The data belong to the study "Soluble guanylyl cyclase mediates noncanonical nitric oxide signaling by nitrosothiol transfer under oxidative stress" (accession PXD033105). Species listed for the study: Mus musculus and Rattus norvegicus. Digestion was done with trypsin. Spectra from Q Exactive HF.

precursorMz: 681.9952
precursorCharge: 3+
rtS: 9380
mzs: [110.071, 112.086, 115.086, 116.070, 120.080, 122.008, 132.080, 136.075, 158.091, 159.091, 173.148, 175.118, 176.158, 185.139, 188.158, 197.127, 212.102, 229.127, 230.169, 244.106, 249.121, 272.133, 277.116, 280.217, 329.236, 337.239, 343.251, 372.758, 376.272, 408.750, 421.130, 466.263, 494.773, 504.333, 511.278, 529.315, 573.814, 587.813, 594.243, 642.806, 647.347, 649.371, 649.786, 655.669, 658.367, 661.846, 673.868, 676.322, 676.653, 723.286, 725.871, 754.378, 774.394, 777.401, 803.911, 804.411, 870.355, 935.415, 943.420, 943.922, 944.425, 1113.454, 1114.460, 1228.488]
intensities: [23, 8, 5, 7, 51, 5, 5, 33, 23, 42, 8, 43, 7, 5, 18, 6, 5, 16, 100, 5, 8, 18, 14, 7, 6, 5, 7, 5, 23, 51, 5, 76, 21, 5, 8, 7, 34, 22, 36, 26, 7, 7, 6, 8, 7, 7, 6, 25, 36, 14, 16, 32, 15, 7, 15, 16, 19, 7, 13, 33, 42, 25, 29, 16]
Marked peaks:
  175.118 y1 +R
  594.243 y5
  723.286 y6 +E
  870.355 y7 +F
  1113.454 y9 +GW
  1228.488 y10 +D
  408.750 b3++ +[TMT6plex]-K[TMT6plex]ND
  466.263 b4++ +D
  494.773 b5++ +G
  587.813 b6++ +W
  725.871 b8++ +FE
  754.378 b9++ +G
  803.911 b10++ +V
  158.091 y1-NH3
  272.133 y2-NH3
  421.130 y3-NH3
  676.322 p-NH3+++
  244.106 int. GW
  249.121 int. FE-CO
  277.116 int. FE
  112.086 R-NH3 immonium
  120.080 F immonium
  159.091 W immonium
  230.169 cleaved tag
  676.653 p-NH3+++ 13C
  804.411 b10++ 13C
  1114.460 y9 13C
Rank 1: [TMT6plex]-K[TMT6plex]NDDGWFEGVC[Methylthio]NR (very high, 99%)
PTMs: a TMT 6/10/11-plex tag on the N-terminus, a TMT 6/10/11-plex tag on K1 and methylthio (MMTS) blocking on C11; Chemical formula: C82[13C]8H136N22[15N]2O26S2; Bond coverage: 9 of 12; Residues the ladder does not order: K1-D3, C11-N12